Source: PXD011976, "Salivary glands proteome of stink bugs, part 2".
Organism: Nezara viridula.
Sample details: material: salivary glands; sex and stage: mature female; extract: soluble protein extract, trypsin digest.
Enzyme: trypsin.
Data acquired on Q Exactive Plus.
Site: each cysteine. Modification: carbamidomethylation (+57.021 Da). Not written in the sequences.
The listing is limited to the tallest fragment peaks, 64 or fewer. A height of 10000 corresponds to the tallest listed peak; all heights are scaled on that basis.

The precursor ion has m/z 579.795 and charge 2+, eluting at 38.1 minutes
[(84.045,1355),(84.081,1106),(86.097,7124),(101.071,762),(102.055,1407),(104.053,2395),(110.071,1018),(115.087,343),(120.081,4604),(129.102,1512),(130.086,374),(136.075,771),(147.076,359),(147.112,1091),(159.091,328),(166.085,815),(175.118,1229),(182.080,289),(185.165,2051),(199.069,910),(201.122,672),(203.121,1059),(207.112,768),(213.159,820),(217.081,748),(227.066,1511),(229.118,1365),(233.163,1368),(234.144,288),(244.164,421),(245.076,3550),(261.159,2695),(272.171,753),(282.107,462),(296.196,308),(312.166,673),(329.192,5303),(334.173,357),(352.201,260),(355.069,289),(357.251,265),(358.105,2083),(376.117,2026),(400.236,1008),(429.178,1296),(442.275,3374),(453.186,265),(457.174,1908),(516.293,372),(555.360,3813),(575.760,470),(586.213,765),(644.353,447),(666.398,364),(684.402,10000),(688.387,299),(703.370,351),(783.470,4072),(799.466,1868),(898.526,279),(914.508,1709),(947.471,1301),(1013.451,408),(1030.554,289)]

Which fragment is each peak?
684.402 → y6
86.097 → imm(L/I)
329.192 → y3
783.470 → y7
555.360 → y5
245.076 → b2
442.275 → y4
104.053 → imm(M)
358.105 → b3-H2O
376.117 → b3
457.174 → b4-H2O
914.508 → y8
227.066 → b2-H2O
102.055 → a1
229.118 → internal VE
84.045 → imm(E-H2O)
175.118 → y1
586.213 → b5-H2O
272.171 → y2
217.081 → a2
312.166 → y3-NH3
201.122 → internal VE-CO
666.398 → y6-H2O

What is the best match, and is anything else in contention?
* EDMVELLGPR (99%)